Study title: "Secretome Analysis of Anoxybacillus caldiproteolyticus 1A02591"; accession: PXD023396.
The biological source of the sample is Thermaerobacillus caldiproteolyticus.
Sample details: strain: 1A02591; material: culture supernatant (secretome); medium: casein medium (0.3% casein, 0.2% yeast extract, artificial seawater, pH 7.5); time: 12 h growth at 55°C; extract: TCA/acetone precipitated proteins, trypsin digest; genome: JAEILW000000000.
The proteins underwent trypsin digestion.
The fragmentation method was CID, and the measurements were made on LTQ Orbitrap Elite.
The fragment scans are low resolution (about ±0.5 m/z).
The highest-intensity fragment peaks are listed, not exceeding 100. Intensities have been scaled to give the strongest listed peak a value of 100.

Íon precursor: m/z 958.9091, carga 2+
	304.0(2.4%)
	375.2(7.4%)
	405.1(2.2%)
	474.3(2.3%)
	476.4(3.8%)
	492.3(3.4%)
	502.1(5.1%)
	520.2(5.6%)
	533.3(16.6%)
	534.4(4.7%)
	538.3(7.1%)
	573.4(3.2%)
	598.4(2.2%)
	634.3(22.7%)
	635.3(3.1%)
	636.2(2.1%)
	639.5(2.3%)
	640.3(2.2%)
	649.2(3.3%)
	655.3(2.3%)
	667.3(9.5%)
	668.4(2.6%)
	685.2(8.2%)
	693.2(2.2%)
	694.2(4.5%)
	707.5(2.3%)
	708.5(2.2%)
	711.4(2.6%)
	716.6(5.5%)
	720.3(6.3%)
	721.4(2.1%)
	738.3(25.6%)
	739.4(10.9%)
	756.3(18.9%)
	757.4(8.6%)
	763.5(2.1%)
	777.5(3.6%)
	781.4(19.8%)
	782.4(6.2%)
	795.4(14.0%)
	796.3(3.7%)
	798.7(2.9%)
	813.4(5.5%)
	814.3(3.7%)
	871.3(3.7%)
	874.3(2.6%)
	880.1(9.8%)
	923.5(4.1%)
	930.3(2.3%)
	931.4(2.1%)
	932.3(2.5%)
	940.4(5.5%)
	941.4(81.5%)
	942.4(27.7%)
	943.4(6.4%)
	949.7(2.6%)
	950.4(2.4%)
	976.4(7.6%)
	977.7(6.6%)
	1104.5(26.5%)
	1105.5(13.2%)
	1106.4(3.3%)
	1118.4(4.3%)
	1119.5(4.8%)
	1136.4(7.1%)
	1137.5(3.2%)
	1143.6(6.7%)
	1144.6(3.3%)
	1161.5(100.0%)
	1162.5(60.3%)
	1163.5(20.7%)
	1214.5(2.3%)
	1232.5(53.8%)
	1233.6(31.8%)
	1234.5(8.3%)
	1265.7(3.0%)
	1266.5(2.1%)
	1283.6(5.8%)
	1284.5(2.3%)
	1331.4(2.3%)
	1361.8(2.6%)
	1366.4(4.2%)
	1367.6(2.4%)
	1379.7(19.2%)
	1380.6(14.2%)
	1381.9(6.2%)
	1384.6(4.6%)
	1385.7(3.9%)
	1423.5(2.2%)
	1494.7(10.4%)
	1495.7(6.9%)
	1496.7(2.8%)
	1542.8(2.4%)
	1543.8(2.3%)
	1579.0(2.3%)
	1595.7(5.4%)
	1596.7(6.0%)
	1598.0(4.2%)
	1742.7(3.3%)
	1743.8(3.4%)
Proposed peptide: TGYTDFAGYC[Carbamidomethyl]FTGTAER
Posterior probability: 0.99
Modifications: carbamidomethylation on C10
Precursor mass error: -0.5 ppm
Bonds covered: 13 of 16
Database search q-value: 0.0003
From protein: serine-type D-Ala-D-Ala carboxypeptidase (HNR31_003774, A0A7V9ZA98)
Order taken from the database: T1-G2, Y3-T4, A15-E16
Interpreted peaks: {"y3": 375.2, "y4": 476.4, "y5": 533.3, "y6": 634.3, "y7": 781.4, "y8": 941.4, "y9": 1104.5, "y10": 1161.5, "y11": 1232.5, "y12": 1379.7, "y13": 1494.7, "y15++": 880.1, "b5": 538.3, "b6": 685.2, "b7": 756.3, "b8": 813.4, "b9": 976.4, "b10": 1136.4, "b11": 1283.6, "b12": 1384.6, "b16": 1742.7, "y8-H2O": 923.5, "y10-H2O": 1143.6, "y11-H2O": 1214.5, "b4-H2O": 405.1, "b5-H2O": 520.2, "b6-H2O": 667.3, "b7-H2O": 738.3, "b8-H2O": 795.4, "b10-H2O": 1118.4, "y5 isotope": 534.4, "y6 isotope": 635.3, "b6-H2O isotope": 668.4, "b7-H2O isotope": 739.4, "b7 isotope": 757.4, "y7 isotope": 782.4, "b8-H2O isotope": 796.3, "b8 isotope": 814.3, "y8 isotope": 942.4, "y9 isotope": 1105.5, "b10 isotope": 1137.5, "y10-H2O isotope": 1144.6, "y10 isotope": 1162.5, "y11 isotope": 1233.6, "b11 isotope": 1284.5, "y12 isotope": 1380.6, "b12 isotope": 1385.7, "y13 isotope": 1495.7, "b16 isotope": 1743.8}